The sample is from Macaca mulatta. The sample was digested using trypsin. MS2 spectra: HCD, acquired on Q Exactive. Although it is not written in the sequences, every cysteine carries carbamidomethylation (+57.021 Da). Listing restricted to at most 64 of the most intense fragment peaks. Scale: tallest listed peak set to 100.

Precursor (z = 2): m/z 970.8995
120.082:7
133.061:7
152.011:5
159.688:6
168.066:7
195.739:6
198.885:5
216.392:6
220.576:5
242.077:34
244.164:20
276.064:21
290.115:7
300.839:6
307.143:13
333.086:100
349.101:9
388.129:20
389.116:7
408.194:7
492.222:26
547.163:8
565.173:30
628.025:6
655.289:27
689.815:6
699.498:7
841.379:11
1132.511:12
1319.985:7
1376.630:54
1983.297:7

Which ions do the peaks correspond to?
307.14 [y2] | 492.22 [y4] | 655.29 [y5] | 841.38 [y7] | 1132.51 [y9] | 1376.63 [y11] | 276.06 [b2] | 333.09 [b3] | 565.17 [b5] | 290.12 [y2-17] | 547.16 [b5-18] | 349.10 [CGM internal] | 408.19 [PFY internal] | 120.08 [Imm-F]

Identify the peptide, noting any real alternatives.
DCGMTPFYQSVYGQCK
ID confidence: almost certain, 99%
Could also be: n/a

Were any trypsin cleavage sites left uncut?
Count: 0.

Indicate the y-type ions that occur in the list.
y2, y4, y5, y7, y9 and y11.

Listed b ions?
b2, b3 and b5.